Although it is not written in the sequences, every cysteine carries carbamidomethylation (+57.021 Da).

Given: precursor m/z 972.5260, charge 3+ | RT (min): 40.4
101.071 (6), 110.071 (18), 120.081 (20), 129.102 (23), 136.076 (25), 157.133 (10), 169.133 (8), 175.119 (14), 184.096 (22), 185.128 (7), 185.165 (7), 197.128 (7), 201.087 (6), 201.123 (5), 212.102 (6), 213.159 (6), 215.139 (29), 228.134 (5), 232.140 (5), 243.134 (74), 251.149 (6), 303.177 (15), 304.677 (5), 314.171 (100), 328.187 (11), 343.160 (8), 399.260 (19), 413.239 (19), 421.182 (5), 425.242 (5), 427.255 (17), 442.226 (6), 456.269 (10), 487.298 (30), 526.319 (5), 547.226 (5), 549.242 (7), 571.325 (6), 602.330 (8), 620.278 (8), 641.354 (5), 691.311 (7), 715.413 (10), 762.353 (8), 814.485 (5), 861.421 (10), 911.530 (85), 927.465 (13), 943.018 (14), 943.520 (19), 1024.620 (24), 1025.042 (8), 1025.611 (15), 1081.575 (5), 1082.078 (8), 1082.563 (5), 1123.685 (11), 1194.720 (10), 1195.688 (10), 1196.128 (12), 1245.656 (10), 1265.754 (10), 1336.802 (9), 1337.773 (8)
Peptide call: IEAIVK[Succinyl]NYPEGHQAAAVLPVLDLAQR (confidence 0.99)
Modifications: succinylation on K6
Elemental formula: C131H211N35O40
Monoisotopic mass: 2914.5553 Da
Precursor mass error: +0.3 ppm
Share of listed intensity explained: 77%
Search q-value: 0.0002
Source protein: NADH dehydrogenase [ubiquinone] flavoprotein 2, mitochondrial (Ndufv2, Q9D6J6)
Residues: 62-87
Taxon: Mus musculus
Observed mass: 2914.556 Da
Residues the ladder does not order: I1-E2, N7-Y8, P9-Q13, L23-A24
Marked peaks: {"101.071": "immonium Q", "110.071": "immonium H", "136.076": "immonium Y", "157.133": "internal AI-CO", "169.133": "internal PV-CO", "175.119": "y1", "185.128": "internal AI", "185.165": "internal IV-CO", "197.128": "internal PV", "201.087": "internal EA", "213.159": "internal IV", "215.139": "a2", "243.134": "b2", "303.177": "y2", "314.171": "b3", "328.187": "internal VK[Succinyl]", "343.160": "internal K[Succinyl]N", "399.260": "a4", "413.239": "internal EAIV", "421.182": "internal PEGH", "425.242": "internal PVLD", "427.255": "b4", "442.226": "internal VK[Succinyl]N", "456.269": "y8^2", "487.298": "y4", "526.319": "b5", "549.242": "internal PEGHQ", "602.330": "y5", "620.278": "internal PEGHQA", "715.413": "y6", "814.485": "y7", "861.421": "b15^2", "911.530": "y8", "943.018": "y18^2", "943.520": "y18^2 13C", "1024.620": "y9", "1081.575": "y20^2", "1082.078": "y20^2 13C", "1123.685": "y10", "1194.720": "y11", "1265.754": "y12", "1336.802": "y13"}

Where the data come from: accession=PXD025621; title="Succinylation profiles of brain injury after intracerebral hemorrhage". The sample was obtained from Mus musculus. The sample: strain: C57BL/6; material: brain tissue; treatment: sham (saline injection); time: 3 days after surgery; extract: succinyllysine-enriched peptides. The protease used was trypsin. MS/MS on Q Exactive HF, fragmentation by HCD.